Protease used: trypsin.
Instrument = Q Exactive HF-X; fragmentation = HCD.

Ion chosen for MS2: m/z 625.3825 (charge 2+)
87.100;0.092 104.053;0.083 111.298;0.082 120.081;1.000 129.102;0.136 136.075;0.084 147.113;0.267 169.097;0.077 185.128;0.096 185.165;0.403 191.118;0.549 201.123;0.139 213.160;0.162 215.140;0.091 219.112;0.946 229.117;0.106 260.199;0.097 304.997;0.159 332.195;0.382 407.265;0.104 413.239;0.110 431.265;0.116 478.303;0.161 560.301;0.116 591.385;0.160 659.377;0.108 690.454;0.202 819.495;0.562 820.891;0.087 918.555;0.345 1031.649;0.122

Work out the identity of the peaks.
147.113: y1
260.199: y2
407.265: y3
478.303: y4
591.385: y5
690.454: y6
819.495: y7
918.555: y8
1031.649: y9
219.112: b2
332.195: b3
431.265: b4
560.301: b5
659.377: b6
129.102: y1-18
191.118: a2
185.128: int(AL)
185.165: int(LV-28)
201.123: int(VE-28)
213.160: int(LV)
229.117: int(VE)
413.239: int(ALVE)
120.081: imm. F

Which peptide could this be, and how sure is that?
FALVEVIAFIK - almost certain, 99%